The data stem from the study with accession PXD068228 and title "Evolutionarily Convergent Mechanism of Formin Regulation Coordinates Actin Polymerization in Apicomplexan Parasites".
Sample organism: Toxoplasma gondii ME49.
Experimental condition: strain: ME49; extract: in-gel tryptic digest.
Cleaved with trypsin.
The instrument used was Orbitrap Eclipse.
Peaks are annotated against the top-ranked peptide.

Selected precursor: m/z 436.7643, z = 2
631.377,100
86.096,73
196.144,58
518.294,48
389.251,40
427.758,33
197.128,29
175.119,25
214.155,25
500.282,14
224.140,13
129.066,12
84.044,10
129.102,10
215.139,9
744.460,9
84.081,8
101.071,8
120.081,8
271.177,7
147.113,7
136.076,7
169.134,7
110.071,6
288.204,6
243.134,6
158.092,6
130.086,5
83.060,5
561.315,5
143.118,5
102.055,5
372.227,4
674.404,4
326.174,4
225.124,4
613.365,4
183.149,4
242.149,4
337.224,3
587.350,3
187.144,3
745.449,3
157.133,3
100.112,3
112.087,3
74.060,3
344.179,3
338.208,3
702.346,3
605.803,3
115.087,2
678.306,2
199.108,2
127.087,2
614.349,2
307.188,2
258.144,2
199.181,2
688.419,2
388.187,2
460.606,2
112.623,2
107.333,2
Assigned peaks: 631.377: y5, 86.096: imm. L/I, 518.294: y4, 389.251: y3, 427.758: p-H2O++, 197.128: int(TL-H2O), 175.119: y1, 214.155: a2, 500.282: y4-H2O, 224.140: b2-H2O, 84.044: imm. E-H2O, 215.139: int(TL), 744.460: y6, 101.071: a1, 271.177: y2-NH3, 288.204: y2, 243.134: int(LE), 158.092: y1-NH3, 102.055: imm. E, 372.227: y3-NH3, 225.124: b2-NH3, 613.365: y5-H2O, 242.149: b2, 337.224: b3-H2O, 187.144: int(TL-CO), 112.087: imm. R-NH3, 74.060: imm. T, 344.179: int(LET), 338.208: b3-NH3, 614.349: y5-NH3, 307.188: y5-H2O++
ID: QILETLR
Estimated probability: 0.99
Close rivals: none
PTMs: none
Molecular formula: C38H69N11O12
Bonds covered: 6 of 6
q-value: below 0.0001
Neutral mass: 871.514 Da